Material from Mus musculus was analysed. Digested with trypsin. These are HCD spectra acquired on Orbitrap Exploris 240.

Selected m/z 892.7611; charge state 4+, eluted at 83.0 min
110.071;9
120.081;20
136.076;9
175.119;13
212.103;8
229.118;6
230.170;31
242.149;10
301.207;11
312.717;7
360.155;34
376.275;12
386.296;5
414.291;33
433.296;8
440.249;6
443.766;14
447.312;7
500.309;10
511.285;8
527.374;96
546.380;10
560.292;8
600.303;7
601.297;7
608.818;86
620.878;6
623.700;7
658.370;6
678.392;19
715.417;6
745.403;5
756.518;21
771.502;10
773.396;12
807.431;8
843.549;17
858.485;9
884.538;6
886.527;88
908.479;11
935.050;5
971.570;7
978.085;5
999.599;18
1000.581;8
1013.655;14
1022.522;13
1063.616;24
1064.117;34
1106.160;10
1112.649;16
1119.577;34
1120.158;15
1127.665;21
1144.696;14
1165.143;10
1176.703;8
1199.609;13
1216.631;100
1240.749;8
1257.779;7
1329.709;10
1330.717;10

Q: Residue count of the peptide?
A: The peptide has 28 residues.

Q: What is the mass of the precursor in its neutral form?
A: The m/z less the proton mass (1.00728), all multiplied by 4, is 3567.015 Da.

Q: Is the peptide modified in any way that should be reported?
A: Yes. Mods: a TMT 6/10/11-plex tag on the N-terminus and a TMT 6/10/11-plex tag on K13.

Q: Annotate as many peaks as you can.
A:
120.081: imm F
136.076: imm Y
175.119: y1
212.103: PN internal
229.118: DL internal
230.170: intact tag
242.149: LQ internal
301.207: b1
360.155: PFD internal
386.296: a2
414.291: b2
527.374: b3
560.292: y10^2+
600.303: y11-NH3^2+
601.297: PFDLQ internal
608.818: y11^2+
658.370: EK(tmt)GN internal
678.392: y6
715.417: IDEK(tmt) internal
771.502: b5
807.431: y7
886.527: b6
908.479: y8
978.085: b13^2+
999.599: b7
1022.522: y9
1063.616: b15^2+
1064.117: b15^2+ isotope
1119.577: y10
1120.158: b16^2+
1127.665: b8
1176.703: b17^2+
1199.609: y11-NH3
1216.631: y11
1240.749: b9
1329.709: y12
1330.717: y12 isotope

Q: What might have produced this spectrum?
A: (tmt)-AILPFDLQIIDEK(tmt)GNILPPNTEGYIGIR
How sure: confident
Other possibilities: none

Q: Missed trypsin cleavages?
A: 1; cleavage was missed after K13.